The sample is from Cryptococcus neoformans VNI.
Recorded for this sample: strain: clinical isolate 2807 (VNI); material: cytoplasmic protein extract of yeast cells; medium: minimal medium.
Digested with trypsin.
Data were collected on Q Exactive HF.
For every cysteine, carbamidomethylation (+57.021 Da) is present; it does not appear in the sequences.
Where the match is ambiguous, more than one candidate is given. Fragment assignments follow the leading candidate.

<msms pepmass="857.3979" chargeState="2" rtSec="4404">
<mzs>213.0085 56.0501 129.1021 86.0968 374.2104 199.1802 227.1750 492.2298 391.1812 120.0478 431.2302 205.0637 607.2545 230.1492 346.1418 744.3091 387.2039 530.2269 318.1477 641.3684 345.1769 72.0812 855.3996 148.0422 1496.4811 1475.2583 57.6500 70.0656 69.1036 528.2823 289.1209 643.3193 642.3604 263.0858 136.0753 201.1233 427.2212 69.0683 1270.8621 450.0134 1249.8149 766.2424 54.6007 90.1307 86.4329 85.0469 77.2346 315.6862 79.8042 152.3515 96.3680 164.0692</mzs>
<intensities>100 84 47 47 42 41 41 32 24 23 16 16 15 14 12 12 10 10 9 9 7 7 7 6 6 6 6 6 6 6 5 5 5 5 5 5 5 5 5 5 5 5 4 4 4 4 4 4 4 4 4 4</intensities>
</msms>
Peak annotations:
263.0858: y2 +DE
391.1812: y3 +K
492.2298: y4 +T
607.2545: y5 +D
744.3091: y13++
227.1750: b2 +LL
374.2104: b3 +M[+15.9949]
431.2302: b4 +G
528.2823: b5 +P
641.3684: b6 +I
199.1802: a2
318.1477: int LM[+15.9949]G
345.1769: int DTK
70.0656: imm. P
86.0968: imm. L/I
136.0753: imm. Y
Suggested sequence: LLM[+15.9949]GPIDTSYDTKDE (near certain)
Monoisotopic mass: 1712.7815 Da
Precursor error: -0.1 ppm
Share of listed intensity explained: 41%
Backbone bonds with an ion: 9 of 14
Protein match: VWFA domain-containing protein (CNAG_02585, J9VI43)
Residues: 467-481